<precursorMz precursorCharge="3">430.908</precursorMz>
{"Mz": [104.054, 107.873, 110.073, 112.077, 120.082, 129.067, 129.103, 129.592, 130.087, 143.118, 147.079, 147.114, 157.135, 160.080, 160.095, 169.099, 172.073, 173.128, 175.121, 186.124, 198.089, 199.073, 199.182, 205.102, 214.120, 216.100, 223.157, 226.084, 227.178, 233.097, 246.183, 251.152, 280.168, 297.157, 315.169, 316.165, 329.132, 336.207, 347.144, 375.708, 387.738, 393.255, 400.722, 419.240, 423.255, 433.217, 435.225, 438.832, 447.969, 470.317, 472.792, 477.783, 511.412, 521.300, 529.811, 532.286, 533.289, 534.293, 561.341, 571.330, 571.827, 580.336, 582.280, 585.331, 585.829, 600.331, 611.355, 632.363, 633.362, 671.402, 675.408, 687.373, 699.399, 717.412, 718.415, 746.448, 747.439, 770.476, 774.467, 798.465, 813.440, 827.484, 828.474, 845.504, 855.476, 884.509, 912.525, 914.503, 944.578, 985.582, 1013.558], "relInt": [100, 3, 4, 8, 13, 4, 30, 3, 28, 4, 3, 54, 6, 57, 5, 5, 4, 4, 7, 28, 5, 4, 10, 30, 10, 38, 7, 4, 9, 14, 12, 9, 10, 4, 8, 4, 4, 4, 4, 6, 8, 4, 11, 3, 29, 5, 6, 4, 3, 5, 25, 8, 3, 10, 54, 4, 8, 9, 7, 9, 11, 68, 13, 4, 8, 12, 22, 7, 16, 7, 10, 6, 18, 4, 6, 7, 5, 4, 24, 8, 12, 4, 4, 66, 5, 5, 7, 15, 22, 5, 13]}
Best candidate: MTNVAGRPAFVK
Confidence in the match: 99%
Next best: none
Elemental formula: C57H95N17O15S
Share of listed intensity explained: 61%
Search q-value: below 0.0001
From protein: Uncharacterized protein (C3Y92_02085, A0A4P6HH62)
Position in protein: 299-310
Measured neutral mass: 1289.702 Da
Residues the ladder does not order: G6-R7, P8-A9
Peak labels: 104.054 immonium M; 120.082 immonium F; 129.067 internal AG; 129.103 y1-H2O; 130.087 y1-NH3; 147.114 y1; 169.099 internal PA; 186.124 internal NV-CO; 198.089 internal TN-H2O; 205.102 a2; 214.120 internal NV; 216.100 internal TN; 233.097 b2; 246.183 y2; 297.157 internal TNV-H2O; 315.169 internal TNV; 316.165 internal PAF; 329.132 b3-H2O; 347.144 b3; 387.738 y7++; 393.255 y3; 423.255 y8++; 472.792 y9++; 521.300 y10-NH3++; 529.811 y10++; 561.341 y5; 571.330 y11-H2O++; 571.827 y11-NH3++; 580.336 y11++; 774.467 y7; 828.474 y8-NH3; 845.504 y8; 944.578 y9

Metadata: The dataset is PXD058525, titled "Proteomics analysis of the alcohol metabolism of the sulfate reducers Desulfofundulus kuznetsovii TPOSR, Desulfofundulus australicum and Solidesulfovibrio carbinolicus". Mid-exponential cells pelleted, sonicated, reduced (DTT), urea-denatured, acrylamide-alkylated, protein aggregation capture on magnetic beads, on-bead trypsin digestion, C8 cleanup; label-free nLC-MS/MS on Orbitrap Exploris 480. The sample: material: cells; genotype: wild type; treatment: electron donor: ethanol; dose: 20 mM; medium: sulfate basal medium with cobalt and vitamin B12; time: mid-exponential phase. The peptides come from proteins digested with trypsin. MS/MS on Orbitrap Exploris 480, fragmentation by HCD.